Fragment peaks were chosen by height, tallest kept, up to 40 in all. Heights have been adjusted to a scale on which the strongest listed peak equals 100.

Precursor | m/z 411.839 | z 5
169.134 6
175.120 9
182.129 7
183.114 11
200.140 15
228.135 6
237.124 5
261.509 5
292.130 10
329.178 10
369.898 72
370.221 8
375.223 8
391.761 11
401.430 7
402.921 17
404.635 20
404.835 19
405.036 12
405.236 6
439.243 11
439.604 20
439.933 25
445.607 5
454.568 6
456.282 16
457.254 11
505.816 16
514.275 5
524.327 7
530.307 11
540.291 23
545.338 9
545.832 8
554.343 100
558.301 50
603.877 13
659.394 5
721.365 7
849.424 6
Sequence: RVGGSTYQVPVEVRPVRR
Probability: 0.99
Mods: none
Calculated mass: 2054.1497 Da
Matched intensity: 73%
Bond coverage: 10 of 17
Measured neutral mass: 2054.159 Da
Stretches of unproven order: R1-G4, V13-R17
Peaks accounted for:
ion	m/z
y1	175.120
internal-QV-CO	200.140
internal-QV	228.135
y6^3+	261.509
internal-YQ	292.130
y9^3+	369.898
b4	370.221
y6^2+	391.761
y10^3+	402.921
b5-H2O	439.243
y11^3+	445.607
y7^2+	456.282
b5	457.254
y8^2+	505.816
b10-H2O^2+	514.275
a6	530.307
b6-H2O	540.291
y9-H2O^2+	545.338
y9-NH3^2+	545.832
y9^2+	554.343
b6	558.301
y10^2+	603.877
y11-NH3^2+	659.394
b7	721.365
b8	849.424

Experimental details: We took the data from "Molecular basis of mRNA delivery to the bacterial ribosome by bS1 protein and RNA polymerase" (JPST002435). The biological material was derived from Escherichia coli. Experimental condition: fraction: peptide SEC fraction 10. Proteolysis: trypsin. Data were collected with HCD fragmentation on Orbitrap Fusion Lumos.